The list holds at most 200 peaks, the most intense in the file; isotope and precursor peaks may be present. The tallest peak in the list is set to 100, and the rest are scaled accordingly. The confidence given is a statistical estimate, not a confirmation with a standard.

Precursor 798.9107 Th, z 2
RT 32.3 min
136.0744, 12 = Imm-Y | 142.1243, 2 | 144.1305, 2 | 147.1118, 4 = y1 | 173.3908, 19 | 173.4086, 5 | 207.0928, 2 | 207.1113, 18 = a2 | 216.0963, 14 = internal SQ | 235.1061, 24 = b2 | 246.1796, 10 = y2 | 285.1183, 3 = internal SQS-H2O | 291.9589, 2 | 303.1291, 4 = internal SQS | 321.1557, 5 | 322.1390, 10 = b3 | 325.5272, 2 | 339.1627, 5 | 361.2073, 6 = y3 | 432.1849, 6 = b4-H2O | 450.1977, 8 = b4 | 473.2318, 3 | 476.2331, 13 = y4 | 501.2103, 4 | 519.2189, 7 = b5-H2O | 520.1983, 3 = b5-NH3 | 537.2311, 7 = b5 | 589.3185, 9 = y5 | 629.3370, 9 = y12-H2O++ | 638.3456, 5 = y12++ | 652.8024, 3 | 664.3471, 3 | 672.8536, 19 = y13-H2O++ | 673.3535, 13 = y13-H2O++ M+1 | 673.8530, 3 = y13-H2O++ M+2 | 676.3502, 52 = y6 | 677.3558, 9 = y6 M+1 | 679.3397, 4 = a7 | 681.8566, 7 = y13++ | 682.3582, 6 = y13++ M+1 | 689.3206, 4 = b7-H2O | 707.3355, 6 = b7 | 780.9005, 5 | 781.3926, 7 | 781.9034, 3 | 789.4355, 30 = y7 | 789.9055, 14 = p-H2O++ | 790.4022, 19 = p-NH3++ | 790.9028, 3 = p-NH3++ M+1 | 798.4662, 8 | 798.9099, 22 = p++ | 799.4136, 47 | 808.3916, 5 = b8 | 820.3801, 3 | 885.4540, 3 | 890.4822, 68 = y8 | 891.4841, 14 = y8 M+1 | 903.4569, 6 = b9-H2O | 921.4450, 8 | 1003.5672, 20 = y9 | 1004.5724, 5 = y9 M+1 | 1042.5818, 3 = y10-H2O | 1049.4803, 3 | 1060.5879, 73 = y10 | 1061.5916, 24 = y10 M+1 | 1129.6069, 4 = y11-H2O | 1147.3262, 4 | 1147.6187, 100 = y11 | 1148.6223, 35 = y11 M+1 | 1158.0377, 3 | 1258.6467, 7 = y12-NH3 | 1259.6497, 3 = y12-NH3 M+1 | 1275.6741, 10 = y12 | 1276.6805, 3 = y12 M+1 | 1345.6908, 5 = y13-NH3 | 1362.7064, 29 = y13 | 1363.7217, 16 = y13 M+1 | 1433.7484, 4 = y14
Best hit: YASQSGLTISIDDVK
Chance of being right: 0.99
Chemical formula: C69H113N17O26 | Explained intensity: 85% | Bond coverage: 14 of 14 | Observed mass: 1595.807 Da

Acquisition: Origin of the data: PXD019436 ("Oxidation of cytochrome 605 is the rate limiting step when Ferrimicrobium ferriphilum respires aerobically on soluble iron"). The biological material was derived from Ferrimicrobium acidiphilum DSM 19497. Sample details: run type: fraction series; strain: DSM 19497; material: cells; fraction: basic reverse phase fraction 08. The protease here was trypsin. Acquisition: HCD on Orbitrap Fusion.